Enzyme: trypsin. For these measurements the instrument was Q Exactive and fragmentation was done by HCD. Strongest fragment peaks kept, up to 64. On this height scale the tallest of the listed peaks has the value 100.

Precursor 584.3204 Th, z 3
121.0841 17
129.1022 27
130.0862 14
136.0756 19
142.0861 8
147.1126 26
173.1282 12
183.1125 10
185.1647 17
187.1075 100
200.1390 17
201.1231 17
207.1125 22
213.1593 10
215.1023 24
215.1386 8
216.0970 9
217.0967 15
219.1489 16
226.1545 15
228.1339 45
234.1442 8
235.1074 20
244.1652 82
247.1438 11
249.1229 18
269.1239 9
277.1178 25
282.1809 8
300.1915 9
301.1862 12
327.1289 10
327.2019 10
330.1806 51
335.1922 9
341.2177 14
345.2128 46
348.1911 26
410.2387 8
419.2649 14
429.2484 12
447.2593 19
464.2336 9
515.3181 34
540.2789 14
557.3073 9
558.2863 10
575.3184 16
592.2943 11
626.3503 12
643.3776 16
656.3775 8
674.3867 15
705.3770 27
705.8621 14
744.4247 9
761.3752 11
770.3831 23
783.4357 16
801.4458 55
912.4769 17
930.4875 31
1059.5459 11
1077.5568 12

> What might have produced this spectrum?
FSLVQVFEGTQGLTPK
Est. probability: 90%
Runners-up: nothing close

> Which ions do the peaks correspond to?
y1 147.1126, y2 244.1652, y3 345.2128, y5 515.3181, y6 643.3776, y7 744.4247, y8 801.4458, y9 930.4875, y10 1077.5568, b2 235.1074, b3 348.1911, b4 447.2593, b5 575.3184, b6 674.3867, y1-H2O 129.1022, y1-NH3 130.0862, y2-H2O 226.1545, y3-H2O 327.2019, y6-NH3 626.3503, y8-H2O 783.4357, y9-H2O 912.4769, y10-H2O 1059.5459, b2-H2O 217.0967, b3-H2O 330.1806, b4-H2O 429.2484, b5-H2O 557.3073, b5-NH3 558.2863, b6-H2O 656.3775, a2 207.1125, a4 419.2649, internal SL-CO 173.1282, internal SL-H2O 183.1125, internal LV-CO 185.1647, internal VQ-CO 200.1390, internal SL 201.1231, internal LV 213.1593, internal LT 215.1386, internal VF-CO 219.1489, internal VQ 228.1339, internal VF 247.1438, internal FE-CO 249.1229, internal FE 277.1178, internal SLV-H2O 282.1809, internal SLV 300.1915, internal LVQ 341.2177

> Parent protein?
V-type ATP synthase beta chain (atpB, B5Y8B6, Coprothermobacter proteolyticus), residues 50 to 65.

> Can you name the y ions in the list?
y1, y2, y3, y5, y6, y7, y8, y9 and y10.

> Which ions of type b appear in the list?
b2, b3, b4, b5 and b6.

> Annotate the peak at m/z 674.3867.
m/z 674.3867 is labelled b6, which refers to the first 6 residues (FSLVQV), charge 1+.